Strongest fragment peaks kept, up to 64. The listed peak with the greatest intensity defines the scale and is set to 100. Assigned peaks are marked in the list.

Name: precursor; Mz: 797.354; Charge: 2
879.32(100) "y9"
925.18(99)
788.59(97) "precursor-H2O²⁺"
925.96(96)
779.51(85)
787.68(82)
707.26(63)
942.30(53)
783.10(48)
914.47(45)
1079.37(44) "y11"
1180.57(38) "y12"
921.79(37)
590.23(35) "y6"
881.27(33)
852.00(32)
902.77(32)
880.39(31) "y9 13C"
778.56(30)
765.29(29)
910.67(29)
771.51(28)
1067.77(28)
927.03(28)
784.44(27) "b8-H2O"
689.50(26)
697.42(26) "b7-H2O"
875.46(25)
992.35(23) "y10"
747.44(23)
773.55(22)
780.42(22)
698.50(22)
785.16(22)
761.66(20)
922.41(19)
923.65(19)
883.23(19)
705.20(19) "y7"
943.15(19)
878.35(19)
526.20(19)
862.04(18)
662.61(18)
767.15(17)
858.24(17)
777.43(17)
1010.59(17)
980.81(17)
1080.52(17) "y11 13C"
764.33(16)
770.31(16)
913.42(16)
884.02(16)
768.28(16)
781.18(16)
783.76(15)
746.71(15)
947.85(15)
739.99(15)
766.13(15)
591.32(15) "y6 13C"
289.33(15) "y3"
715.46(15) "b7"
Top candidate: TPSQTSLSSDEGDGGR (99%)
Modifications: none | Explained intensity: 26% | Precursor neutral mass: 1592.693 Da

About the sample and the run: Source species: Magallana gigas. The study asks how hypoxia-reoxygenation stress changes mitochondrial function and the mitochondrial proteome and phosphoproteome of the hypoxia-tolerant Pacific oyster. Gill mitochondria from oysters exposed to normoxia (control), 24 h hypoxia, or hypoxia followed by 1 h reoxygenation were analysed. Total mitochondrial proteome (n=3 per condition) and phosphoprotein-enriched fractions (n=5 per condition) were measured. Recorded for this sample: material: gill mitochondria; extract: phosphoprotein-enriched mitochondrial proteins. Protease used: trypsin. Expect fragment mass errors of up to 0.5 m/z.